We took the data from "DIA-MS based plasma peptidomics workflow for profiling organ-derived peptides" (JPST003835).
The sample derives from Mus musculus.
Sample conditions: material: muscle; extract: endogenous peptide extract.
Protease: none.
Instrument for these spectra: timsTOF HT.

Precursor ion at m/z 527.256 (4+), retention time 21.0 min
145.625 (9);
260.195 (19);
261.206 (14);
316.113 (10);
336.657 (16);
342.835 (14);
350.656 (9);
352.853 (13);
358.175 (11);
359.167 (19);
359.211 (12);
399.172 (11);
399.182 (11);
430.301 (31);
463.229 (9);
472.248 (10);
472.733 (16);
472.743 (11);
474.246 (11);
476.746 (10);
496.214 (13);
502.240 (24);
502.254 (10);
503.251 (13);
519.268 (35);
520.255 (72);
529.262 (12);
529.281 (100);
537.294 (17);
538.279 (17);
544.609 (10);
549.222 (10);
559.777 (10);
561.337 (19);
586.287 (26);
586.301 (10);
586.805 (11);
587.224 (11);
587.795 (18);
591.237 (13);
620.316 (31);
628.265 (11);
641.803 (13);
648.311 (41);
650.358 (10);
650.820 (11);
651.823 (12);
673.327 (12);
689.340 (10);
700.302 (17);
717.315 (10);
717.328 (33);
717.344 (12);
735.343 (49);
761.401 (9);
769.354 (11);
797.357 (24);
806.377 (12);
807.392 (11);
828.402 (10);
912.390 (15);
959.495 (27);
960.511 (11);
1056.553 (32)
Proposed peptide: ERFSQSAEDPSSSHMGIKI (99%)
Mods: none
Formula: C88H140N26O32S
Calculated mass: 2104.9848 Da
Bonds covered: 10 of 18
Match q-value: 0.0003
Organism: Mus musculus
Identified fragments:
  260.20 y2
  316.11 internal-AED
  352.85 y10(3+)
  359.17 b6-18(2+)
  430.30 y4
  496.21 internal-PSSSH
  502.24 b4-18
  519.27 internal-RFSQ
  520.26 b4
  561.34 y5
  586.29 y11(2+)
  620.32 a5
  641.80 y12-18(2+)
  648.31 b5
  650.82 y12(2+)
  717.33 b6-18
  735.34 b6
  806.38 b7
  828.40 y16-18(2+)
  959.50 y9
  1056.55 y10